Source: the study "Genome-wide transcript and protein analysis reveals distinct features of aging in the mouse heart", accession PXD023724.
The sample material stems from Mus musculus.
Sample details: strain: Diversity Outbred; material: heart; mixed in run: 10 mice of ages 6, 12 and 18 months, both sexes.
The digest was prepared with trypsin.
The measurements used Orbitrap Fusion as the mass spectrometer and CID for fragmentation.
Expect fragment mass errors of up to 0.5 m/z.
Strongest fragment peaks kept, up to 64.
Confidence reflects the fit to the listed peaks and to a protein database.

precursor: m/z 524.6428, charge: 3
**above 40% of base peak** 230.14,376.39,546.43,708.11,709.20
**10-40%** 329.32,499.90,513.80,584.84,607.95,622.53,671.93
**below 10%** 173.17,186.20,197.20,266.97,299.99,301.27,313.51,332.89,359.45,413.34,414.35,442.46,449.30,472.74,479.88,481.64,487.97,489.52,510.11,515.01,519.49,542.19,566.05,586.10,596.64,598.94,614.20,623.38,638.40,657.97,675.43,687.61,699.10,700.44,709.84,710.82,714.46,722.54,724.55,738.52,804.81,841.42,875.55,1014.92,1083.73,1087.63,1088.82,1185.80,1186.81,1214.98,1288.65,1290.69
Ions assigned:
376.39 → y1
489.52 → y2
546.43 → y3
479.88 → y6²⁺
566.05 → y8²⁺
622.53 → y9²⁺
329.32 → b1
442.46 → b2
875.55 → b6
513.80 → b7²⁺
1083.73 → b8
598.94 → b9²⁺
301.27 → a1
Proposed peptides:
1) [TMT6plex]-VITAFNEGLK[TMT6plex] plus a sodium ion in place of a proton (+21.982 Da), site not determined: probable
Precursor neutral mass: 1570.907 Da